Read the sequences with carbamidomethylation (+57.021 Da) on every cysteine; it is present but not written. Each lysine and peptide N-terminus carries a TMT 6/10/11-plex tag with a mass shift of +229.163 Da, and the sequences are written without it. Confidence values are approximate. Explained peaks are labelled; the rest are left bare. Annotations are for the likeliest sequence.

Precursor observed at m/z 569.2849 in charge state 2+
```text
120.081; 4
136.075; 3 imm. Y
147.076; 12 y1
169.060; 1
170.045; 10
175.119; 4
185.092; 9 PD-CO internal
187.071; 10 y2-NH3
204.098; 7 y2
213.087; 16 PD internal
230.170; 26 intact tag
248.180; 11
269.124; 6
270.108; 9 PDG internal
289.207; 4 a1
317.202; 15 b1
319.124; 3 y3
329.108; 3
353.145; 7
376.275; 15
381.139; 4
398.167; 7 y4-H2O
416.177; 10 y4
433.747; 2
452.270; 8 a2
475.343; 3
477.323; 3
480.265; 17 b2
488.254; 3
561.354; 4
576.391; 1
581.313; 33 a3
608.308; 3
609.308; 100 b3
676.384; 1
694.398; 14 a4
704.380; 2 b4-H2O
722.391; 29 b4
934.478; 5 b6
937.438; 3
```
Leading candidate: SYELPDGQ
Conf.: near certain, 99%
Modified residues: only the fixed ones
Molecular formula: C47[13C]4H77N10[15N]O18
Theoretical neutral mass: 1136.5553 Da
Precursor mass error: -0.0 ppm
Share of listed intensity explained: 79%
Bonds covered: 7 of 7
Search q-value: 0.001
Specificity: one end was not made by the enzyme
Order not fixed by the main ion series: none

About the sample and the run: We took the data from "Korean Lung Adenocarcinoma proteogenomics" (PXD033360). Species: Homo sapiens. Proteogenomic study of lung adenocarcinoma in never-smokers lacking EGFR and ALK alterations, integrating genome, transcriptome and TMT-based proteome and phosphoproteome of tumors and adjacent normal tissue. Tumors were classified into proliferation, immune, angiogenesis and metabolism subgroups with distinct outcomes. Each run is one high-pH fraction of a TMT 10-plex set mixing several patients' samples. The sample: material: lung tissue; clinical group: never-smoker lung adenocarcinoma without EGFR or ALK alteration; extract: tryptic peptides, high-pH reversed-phase fraction, global proteome; fraction: 13. The proteins had been digested by trypsin. These are HCD spectra acquired on Q Exactive.